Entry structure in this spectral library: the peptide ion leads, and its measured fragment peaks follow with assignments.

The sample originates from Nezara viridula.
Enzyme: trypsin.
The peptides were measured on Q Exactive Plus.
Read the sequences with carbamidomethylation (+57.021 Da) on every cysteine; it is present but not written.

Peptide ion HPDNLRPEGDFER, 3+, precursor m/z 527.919
110.07	986	imm(H)
129.07	37	?
129.10	53	?
138.07	33	?
158.09	24	y1-NH3
169.10	24	?
175.12	137	y1
196.14	111	?
197.13	108	?
214.15	274	?
224.14	59	?
234.13	79	?
235.12	135	b2
242.15	65	?
332.13	28	b3-H2O
398.22	26	?
407.23	236	?
451.23	133	y3
482.23	138	y12 3+
515.91	34	?
518.79	27	?
521.91	324	parent-H2O 3+
550.29	29	?
552.28	30	?
566.26	30	y4
567.29	26	?
596.31	31	?
616.80	200	y10 2+
623.28	42	y5
645.36	58	?
665.80	87	y11-NH3 2+
674.32	194	y11 2+
714.33	42	y12-NH3 2+
716.39	41	?
722.84	999	y12 2+
795.44	28	?
813.45	393	?
849.37	104	y7
994.46	65	?
1270.58	28	?
ID confidence: 99%

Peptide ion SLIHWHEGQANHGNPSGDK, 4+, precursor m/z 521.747
145.10	868	?
147.11	171	y1
166.06	112	?
169.13	175	?
173.09	468	?
173.13	933	a2
201.12	277	b2
217.14	183	?
244.09	125	?
248.16	219	?
251.15	224	?
324.14	185	?
329.19	121	?
385.22	204	?
406.19	150	y4
416.18	106	?
435.72	331	?
471.24	193	?
503.25	318	y5
512.76	238	?
513.25	232	?
514.26	253	?
590.93	308	y16 3+
591.26	433	y12 2+
617.28	108	y6
623.28	138	?
626.36	417	?
627.35	502	?
628.62	259	y17 3+
637.30	111	b11 2+
674.31	208	y7
724.32	259	y14 2+
727.41	101	?
756.39	288	b6-H2O
798.32	399	?
816.39	128	?
817.36	240	y15 2+
852.42	111	?
853.41	159	?
870.43	999	?
ID confidence: 99%

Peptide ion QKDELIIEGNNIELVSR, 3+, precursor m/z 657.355
175.12	67	y1
199.18	60	?
215.14	66	internal EL-CO
240.13	68	b2-NH3
243.13	113	internal EL
262.15	226	y2
353.22	53	?
358.16	86	internal DEL
361.22	158	y3
474.30	328	y4
510.23	54	?
511.22	62	?
528.24	62	?
569.29	54	?
585.33	85	y5-H2O
596.30	90	b5-H2O
597.29	163	b5-NH3
603.34	999	y5
613.33	53	y11-H2O 2+
614.31	130	b5
682.37	84	?
692.36	56	?
709.39	291	b6-H2O
710.37	270	b6-NH3
716.43	311	y6
727.40	293	b6
822.47	89	b7-H2O
823.46	113	b7-NH3
830.47	135	y7
840.48	79	b7
856.44	47	?
944.52	110	y8
951.51	46	b8-H2O
984.51	137	y9-NH3
1001.53	410	y9
1112.56	47	y10-H2O
1113.55	135	y10-NH3
1130.58	262	y10
1237.60	47	b11-NH3
1243.66	85	y11
ID confidence: 99%

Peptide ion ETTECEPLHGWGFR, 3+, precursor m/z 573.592
120.08	261	imm(F)
129.10	191	?
136.08	176	?
140.07	428	?
158.08	151	?
173.13	187	?
175.12	176	y1
183.15	141	?
185.09	490	?
186.12	127	?
195.08	253	?
199.07	130	?
201.12	247	?
203.10	469	a2
213.09	343	b2-H2O
231.10	339	b2
262.08	136	internal EC-CO
272.07	179	internal EC-H2O
278.11	152	?
290.08	295	internal EC
296.12	178	?
379.21	159	y3
380.19	490	y6 2+
407.15	176	?
436.73	125	y7 2+
470.54	126	?
485.26	948	y8 2+
540.77	409	y9-H2O 2+
565.29	151	y4
621.28	138	y10-NH3 2+
622.31	999	y5
629.79	891	y10 2+
685.31	431	y11-H2O 2+
694.31	206	y11 2+
694.81	300	y11 2+ isotope
729.37	216	?
744.83	309	y12 2+
745.33	329	y12 2+ isotope
759.36	599	y6
969.50	846	y8
ID confidence: 99%